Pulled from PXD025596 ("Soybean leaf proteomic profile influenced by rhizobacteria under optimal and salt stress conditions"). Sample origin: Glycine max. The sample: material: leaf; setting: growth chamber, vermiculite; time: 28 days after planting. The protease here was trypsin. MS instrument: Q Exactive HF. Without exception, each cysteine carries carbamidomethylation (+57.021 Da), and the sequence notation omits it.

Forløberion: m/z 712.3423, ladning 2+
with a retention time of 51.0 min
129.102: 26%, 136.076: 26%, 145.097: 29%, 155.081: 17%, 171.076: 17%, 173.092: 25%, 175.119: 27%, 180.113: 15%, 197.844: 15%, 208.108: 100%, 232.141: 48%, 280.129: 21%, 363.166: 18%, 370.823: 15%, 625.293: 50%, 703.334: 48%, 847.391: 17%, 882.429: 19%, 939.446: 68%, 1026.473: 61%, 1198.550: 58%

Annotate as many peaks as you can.
immonium Y at 136.076, AT-CO internal at 145.097, AT-H2O internal at 155.081, AT internal at 173.092, y1 at 175.119, b2-H2O at 208.108, y2 at 232.141, b3-NH3 at 280.129, y5 at 625.293, p-H2O^2 at 703.334, y8 at 882.429, y9 at 939.446, y10 at 1026.473, y12 at 1198.550

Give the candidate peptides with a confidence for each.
{"QPATSGGSITYEGR": "high"}

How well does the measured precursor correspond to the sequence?
Taking 712.3442 as the calculated m/z, the error equals -2.7 ppm.

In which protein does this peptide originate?
AT-hook motif nuclear-localized protein (LOC100816781, I1NCE2), residues 177 to 190.

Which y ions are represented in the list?
y1, y2, y5, y8, y9, y10 and y12.